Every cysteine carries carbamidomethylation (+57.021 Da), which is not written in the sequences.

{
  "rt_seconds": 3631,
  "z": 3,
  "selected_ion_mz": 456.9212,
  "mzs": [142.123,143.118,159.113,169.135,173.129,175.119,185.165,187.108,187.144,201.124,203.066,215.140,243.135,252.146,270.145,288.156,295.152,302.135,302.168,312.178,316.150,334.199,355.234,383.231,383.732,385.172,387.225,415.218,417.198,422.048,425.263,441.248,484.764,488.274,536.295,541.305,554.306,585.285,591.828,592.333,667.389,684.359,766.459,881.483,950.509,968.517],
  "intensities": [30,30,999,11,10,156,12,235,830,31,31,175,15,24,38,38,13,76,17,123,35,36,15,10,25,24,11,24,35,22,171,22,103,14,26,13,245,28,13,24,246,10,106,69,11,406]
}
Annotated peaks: a2 at 159.113; int. TI-CO at 187.144; y8 at 968.517; y5 at 667.389; y4 at 554.306; b2 at 187.108; int. TI at 215.140; y3 at 425.263; y1 at 175.119; y2 at 312.178; y6 at 766.459; y8++ at 484.764; int. SDV at 302.135; y7 at 881.483; b3-H2O at 270.145; b3 at 288.156; y5++ at 334.199; int. ISD at 316.150; int. TISD at 417.198; int. SD at 203.066; int. VT at 201.124; b6-H2O at 585.285; y4-H2O at 536.295; y6++ at 383.732; int. ISDV at 415.218; y7++ at 441.248; int. LE at 243.135; b5 at 488.274; y9++ at 541.305; y10++ at 591.828; y2-NH3 at 295.152; y8-H2O at 950.509; int. VT-CO at 173.129; b7-H2O at 684.359; b4-H2O at 383.231
Putative peptide: SVTISDVLEIHR (0.99)
Mods: none
Formula: C59H101N17O20
Precursor error: +0.7 ppm
Share of listed intensity explained: 95%
Precursor neutral mass: 1367.742 Da
Residues whose order the peaks leave open: S1-V2

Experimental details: Derived from Homo sapiens. The study profiles proteins AMPylated by the human Fic enzyme HYPE in mammalian cell lysate using chemoproteomic ATP analogue probes and quantitative mass spectrometry. Runs compare lysates treated with different enzyme forms, probe against natural ATP, and titration series of ATP competitor and dilution. HEK cell lysates AMPylated in vitro with HYPE variants and alkyne ATP probe, enrichment and tryptic digestion, LC-MS/MS on a Q Exactive. Experimental condition: method: LC-MS/MS Q Exactive. The experiment used HCD for fragmentation.